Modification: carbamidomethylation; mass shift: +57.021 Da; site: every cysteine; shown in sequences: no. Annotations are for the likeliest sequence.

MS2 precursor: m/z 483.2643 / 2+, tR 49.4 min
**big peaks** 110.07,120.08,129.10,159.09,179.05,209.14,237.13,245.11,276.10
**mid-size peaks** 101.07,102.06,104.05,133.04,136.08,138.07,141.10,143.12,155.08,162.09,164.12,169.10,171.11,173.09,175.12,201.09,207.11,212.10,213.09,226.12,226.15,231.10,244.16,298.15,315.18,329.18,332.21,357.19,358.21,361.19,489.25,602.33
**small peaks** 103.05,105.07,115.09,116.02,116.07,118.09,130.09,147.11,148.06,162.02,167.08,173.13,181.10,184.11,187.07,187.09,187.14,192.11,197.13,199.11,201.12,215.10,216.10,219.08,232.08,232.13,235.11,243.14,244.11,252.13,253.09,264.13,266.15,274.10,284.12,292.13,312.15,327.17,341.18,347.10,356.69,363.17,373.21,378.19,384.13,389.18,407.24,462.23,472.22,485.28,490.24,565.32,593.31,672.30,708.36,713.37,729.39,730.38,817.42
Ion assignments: [(110.07, "Imm-H"), (209.14, "a2"), (245.11, "y2"), (159.09, "Imm-W"), (237.13, "b2"), (332.21, "b3-H2O"), (102.06, "Imm-E"), (357.19, "int(LGW)"), (373.21, "y3"), (565.32, "a5"), (148.06, "y1"), (485.28, "int(LGWK)"), (729.39, "y6"), (407.24, "b4"), (593.31, "b5")]
Best candidate: HVLGWKPE
Conf.: outside chance, 35%

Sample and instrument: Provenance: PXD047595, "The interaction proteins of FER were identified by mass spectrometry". The origin of the sample is Arabidopsis thaliana. Sample conditions: genotype: FER-GFP transgenic; treatment: FER-GFP pull-down. Digestion: trypsin. Recorded with HCD fragmentation (instrument: Q Exactive Plus).